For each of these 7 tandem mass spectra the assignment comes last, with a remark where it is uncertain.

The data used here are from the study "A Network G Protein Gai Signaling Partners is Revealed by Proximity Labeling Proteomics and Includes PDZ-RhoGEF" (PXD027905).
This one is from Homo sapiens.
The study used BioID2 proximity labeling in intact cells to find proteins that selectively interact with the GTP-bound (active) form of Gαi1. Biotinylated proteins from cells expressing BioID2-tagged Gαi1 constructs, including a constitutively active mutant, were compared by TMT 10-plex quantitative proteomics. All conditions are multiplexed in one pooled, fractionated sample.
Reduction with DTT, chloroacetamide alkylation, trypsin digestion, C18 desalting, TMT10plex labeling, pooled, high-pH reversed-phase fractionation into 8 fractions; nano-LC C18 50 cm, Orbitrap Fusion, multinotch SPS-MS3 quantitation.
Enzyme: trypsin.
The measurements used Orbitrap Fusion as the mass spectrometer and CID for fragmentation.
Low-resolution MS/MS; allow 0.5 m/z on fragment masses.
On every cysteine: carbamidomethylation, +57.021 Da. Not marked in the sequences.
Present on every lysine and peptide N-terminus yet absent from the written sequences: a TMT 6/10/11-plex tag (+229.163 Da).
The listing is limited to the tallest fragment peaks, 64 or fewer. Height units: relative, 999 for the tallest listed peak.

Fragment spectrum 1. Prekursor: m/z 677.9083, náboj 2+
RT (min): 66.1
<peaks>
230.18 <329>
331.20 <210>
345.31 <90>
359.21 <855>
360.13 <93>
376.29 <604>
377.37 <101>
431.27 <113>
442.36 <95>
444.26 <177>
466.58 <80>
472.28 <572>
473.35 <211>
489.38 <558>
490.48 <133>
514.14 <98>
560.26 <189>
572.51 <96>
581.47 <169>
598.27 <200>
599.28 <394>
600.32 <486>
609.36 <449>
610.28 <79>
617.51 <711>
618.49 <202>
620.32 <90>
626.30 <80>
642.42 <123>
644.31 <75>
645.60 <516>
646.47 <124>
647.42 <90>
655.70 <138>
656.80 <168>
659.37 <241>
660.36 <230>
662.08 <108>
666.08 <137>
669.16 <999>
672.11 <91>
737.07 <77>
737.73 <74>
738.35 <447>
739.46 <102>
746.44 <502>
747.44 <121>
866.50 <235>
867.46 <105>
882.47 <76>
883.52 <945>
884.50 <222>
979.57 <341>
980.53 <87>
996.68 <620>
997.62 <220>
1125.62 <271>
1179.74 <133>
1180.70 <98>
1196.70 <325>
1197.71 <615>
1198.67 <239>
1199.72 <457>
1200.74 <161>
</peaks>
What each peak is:
| m/z | ion |
|---|---|
| 376.29 | y1 |
| 489.38 | y2 |
| 617.51 | y3 |
| 746.44 | y4 |
| 883.52 | y5 |
| 442.36 | y5^2 |
| 996.68 | y6 |
| 359.21 | b1 |
| 472.28 | b2 |
| 609.36 | b3 |
| 738.35 | b4 |
| 866.50 | b5 |
| 979.57 | b6 |
| 331.20 | a1 |
| 444.26 | a2 |
| 581.47 | a3 |
| 669.16 | prec-H2O^2 |
| 360.13 | b1+i |
| 377.37 | y1+i |
| 473.35 | b2+i |
| 490.48 | y2+i |
| 610.28 | b3+i |
| 618.49 | y3+i |
| 739.46 | b4+i |
| 747.44 | y4+i |
| 867.46 | b5+i |
| 884.50 | y5+i |
| 980.53 | b6+i |
| 997.62 | y6+i |
Ranking:
* EIHEQLK	near certain
Calculated mass: 1353.8022 Da

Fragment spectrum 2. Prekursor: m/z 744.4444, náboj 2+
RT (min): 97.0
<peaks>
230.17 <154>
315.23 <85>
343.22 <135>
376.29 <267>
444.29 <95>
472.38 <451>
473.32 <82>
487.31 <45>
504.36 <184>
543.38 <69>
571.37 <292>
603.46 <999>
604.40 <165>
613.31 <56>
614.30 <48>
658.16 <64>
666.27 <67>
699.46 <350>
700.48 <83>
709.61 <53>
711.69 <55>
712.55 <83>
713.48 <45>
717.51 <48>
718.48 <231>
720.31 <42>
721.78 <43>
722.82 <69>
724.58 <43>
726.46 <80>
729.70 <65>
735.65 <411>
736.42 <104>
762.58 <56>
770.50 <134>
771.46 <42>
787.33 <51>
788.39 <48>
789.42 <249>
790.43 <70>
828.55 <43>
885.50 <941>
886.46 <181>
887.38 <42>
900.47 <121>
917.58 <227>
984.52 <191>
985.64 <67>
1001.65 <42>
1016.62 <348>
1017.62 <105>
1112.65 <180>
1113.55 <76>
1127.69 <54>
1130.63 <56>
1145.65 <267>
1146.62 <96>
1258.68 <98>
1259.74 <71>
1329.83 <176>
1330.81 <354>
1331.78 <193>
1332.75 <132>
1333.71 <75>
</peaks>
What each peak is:
| m/z | ion |
|---|---|
| 376.29 | y1 |
| 504.36 | y2 |
| 603.46 | y3 |
| 718.48 | y4 |
| 789.42 | y5 |
| 917.58 | y6 |
| 1016.62 | y7 |
| 1145.65 | y8 |
| 343.22 | b1 |
| 472.38 | b2 |
| 571.37 | b3 |
| 699.46 | b4 |
| 770.50 | b5 |
| 885.50 | b6 |
| 984.52 | b7 |
| 1112.65 | b8 |
| 487.31 | y2-NH3 |
| 900.47 | y6-NH3 |
| 1127.69 | y8-H2O |
| 315.23 | a1 |
| 444.29 | a2 |
| 543.38 | a3 |
| 735.65 | prec-H2O^2 |
| 473.32 | b2+i |
| 604.40 | y3+i |
| 790.43 | y5+i |
| 886.46 | b6+i |
| 985.64 | b7+i |
| 1017.62 | y7+i |
| 1113.55 | b8+i |
| 1146.62 | y8+i |
Ranking:
* LEVQADVQK	near certain
Calculated mass: 1486.8761 Da

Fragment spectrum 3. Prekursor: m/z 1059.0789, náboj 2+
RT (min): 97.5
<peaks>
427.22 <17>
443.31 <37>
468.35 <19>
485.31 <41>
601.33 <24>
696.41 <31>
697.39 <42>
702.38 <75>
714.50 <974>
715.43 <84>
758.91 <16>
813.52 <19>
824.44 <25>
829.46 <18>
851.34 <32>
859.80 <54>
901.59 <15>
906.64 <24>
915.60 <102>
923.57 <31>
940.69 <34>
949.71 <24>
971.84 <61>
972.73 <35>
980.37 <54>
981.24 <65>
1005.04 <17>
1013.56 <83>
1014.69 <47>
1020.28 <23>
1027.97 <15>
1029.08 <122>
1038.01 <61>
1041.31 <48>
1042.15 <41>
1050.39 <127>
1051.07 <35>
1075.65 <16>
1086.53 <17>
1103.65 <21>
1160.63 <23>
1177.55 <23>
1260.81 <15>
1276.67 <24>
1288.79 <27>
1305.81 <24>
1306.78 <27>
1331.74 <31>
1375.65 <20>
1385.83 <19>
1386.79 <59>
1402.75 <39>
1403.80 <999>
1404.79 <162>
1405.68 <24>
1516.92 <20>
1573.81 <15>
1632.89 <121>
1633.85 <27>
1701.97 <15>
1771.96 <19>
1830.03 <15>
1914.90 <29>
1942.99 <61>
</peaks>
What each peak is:
| m/z | ion |
|---|---|
| 601.33 | y5 |
| 714.50 | y6 |
| 829.46 | y7 |
| 1177.55 | y11 |
| 1276.67 | y12 |
| 1632.89 | y15 |
| 485.31 | b2 |
| 940.69 | b6 |
| 1103.65 | b7 |
| 1288.79 | b10 |
| 1403.80 | b11 |
| 1516.92 | b12 |
| 1573.81 | b13 |
| 1701.97 | b14 |
| 1830.03 | b15 |
| 915.60 | b15^2 |
| 1942.99 | b16 |
| 696.41 | y6-H2O |
| 697.39 | y6-NH3 |
| 468.35 | b2-NH3 |
| 824.44 | b5-NH3 |
| 923.57 | b6-NH3 |
| 1385.83 | b11-H2O |
| 1386.79 | b11-NH3 |
| 1050.39 | prec-H2O^2 |
| 715.43 | y6+i |
| 1404.79 | b11+i |
| 1633.85 | y15+i |
Ranking:
* VRPCVVYGGADIGQQIR	near certain
Calculated mass: 2116.1414 Da

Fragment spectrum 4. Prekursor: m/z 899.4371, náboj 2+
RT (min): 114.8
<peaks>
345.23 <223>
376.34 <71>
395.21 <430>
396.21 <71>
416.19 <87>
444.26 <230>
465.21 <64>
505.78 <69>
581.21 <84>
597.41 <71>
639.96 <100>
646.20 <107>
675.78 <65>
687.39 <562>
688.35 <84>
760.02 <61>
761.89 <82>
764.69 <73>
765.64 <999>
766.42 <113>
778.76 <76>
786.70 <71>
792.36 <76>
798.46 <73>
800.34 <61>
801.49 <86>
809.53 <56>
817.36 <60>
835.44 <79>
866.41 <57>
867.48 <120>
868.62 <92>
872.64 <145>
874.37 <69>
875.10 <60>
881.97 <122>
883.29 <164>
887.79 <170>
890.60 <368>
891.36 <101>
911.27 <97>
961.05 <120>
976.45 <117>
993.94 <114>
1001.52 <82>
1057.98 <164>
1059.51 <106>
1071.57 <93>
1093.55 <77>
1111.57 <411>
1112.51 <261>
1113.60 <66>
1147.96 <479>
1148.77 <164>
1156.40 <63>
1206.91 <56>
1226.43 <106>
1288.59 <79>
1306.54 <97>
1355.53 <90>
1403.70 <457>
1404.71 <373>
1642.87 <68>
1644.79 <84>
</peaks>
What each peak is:
| m/z | ion |
|---|---|
| 395.21 | y3 |
| 1111.57 | y10 |
| 1226.43 | y11 |
| 345.23 | b1 |
| 444.26 | b2 |
| 687.39 | b5 |
| 800.34 | b6 |
| 1288.59 | b11 |
| 1403.70 | b12 |
| 1093.55 | y10-H2O |
| 416.19 | a2 |
| 890.60 | prec-H2O^2 |
| 396.21 | y3+i |
| 688.35 | b5+i |
| 1112.51 | y10+i |
| 1404.71 | b12+i |
Ranking:
* DVAGDISGNMVDGYR	near certain
Calculated mass: 1796.8566 Da

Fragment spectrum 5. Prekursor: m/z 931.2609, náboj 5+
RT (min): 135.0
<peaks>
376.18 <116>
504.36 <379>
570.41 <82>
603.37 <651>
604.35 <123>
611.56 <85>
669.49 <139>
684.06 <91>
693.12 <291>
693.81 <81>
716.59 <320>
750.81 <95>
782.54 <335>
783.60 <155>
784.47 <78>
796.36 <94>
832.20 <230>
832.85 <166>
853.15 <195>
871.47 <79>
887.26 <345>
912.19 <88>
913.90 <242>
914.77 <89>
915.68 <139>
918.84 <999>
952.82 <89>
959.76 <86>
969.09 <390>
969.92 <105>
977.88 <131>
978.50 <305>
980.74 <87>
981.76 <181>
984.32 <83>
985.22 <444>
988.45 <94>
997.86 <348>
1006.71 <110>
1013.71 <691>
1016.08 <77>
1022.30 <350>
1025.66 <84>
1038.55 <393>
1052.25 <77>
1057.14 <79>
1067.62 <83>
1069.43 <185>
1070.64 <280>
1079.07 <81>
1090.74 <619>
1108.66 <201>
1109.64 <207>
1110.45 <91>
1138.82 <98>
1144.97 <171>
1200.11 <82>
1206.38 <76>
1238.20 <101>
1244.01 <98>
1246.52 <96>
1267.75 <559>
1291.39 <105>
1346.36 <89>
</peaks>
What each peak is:
| m/z | ion |
|---|---|
| 376.18 | y1 |
| 504.36 | y2 |
| 603.37 | y3 |
| 716.59 | y4 |
| 611.56 | y9^2 |
| 693.12 | y10^2 |
| 832.20 | y12^2 |
| 1025.66 | y15^2 |
| 570.41 | b4 |
| 669.49 | b5 |
| 782.54 | b6 |
| 1108.66 | b9 |
| 997.86 | b24^3 |
| 604.35 | y3+i |
| 783.60 | b6+i |
Ranking:
* LGGIVLPNDGQCHLENNM(ox)YTMSHYYDYPSIAHLVQK	likely
* LGGIVLPNDGQCHLENNMYTM(ox)SHYYDYPSIAHLVQK	long shot

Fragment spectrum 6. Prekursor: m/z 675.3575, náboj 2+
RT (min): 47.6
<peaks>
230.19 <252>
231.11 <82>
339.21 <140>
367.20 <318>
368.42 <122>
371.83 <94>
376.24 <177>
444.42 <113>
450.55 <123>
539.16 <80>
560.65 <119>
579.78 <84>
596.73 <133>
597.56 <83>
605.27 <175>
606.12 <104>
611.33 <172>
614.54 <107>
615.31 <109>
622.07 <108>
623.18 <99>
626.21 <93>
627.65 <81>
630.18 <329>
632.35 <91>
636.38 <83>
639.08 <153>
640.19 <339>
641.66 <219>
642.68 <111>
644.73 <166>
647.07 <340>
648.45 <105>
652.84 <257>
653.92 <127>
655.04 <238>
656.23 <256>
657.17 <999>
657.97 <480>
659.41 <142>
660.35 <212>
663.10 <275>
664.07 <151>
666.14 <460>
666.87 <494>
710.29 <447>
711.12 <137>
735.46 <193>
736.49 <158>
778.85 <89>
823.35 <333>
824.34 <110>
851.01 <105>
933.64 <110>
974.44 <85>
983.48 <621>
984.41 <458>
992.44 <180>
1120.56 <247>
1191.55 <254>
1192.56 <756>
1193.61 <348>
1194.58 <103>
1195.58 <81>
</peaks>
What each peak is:
| m/z | ion |
|---|---|
| 376.24 | y1 |
| 710.29 | y4 |
| 823.35 | y5 |
| 983.48 | y6 |
| 367.20 | b1 |
| 640.19 | b3 |
| 974.44 | b6 |
| 605.27 | y3-H2O |
| 339.21 | a1 |
| 666.14 | prec-H2O^2 |
| 711.12 | y4+i |
| 824.34 | y5+i |
| 984.41 | y6+i |
Ranking:
* HCLSCSK	near certain
Calculated mass: 1348.6997 Da

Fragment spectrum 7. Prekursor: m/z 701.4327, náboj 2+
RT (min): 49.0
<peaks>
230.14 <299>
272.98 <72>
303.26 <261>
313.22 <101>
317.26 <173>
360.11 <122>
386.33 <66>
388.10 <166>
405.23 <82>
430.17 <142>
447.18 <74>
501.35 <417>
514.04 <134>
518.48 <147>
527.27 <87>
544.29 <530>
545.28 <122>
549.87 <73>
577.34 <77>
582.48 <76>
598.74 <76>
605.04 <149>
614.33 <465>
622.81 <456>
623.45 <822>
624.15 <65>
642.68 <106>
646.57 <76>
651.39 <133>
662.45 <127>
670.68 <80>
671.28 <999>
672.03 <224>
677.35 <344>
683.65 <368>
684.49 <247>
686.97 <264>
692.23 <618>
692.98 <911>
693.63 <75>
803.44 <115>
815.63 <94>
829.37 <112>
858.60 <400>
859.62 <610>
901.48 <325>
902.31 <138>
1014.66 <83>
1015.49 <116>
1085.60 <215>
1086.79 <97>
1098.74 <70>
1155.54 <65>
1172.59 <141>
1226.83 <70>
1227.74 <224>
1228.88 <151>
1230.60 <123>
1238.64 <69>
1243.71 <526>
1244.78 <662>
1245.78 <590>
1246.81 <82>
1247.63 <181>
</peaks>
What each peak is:
| m/z | ion |
|---|---|
| 303.26 | y2 |
| 447.18 | y4 |
| 544.29 | y5 |
| 901.48 | y6 |
| 1014.66 | y7 |
| 1085.60 | y8 |
| 317.26 | b1 |
| 388.10 | b2 |
| 501.35 | b3 |
| 858.60 | b4 |
| 1227.74 | b8 |
| 614.33 | b8^2 |
| 430.17 | y4-NH3 |
| 527.27 | y5-NH3 |
| 360.11 | y3 or a2 |
| 692.23 | prec-H2O^2 |
| 545.28 | y5+i |
| 902.31 | y6+i |
| 1086.79 | y8+i |
| 1228.88 | b8+i |
Ranking:
* SAIKPSGQR	near certain
Calculated mass: 1400.8505 Da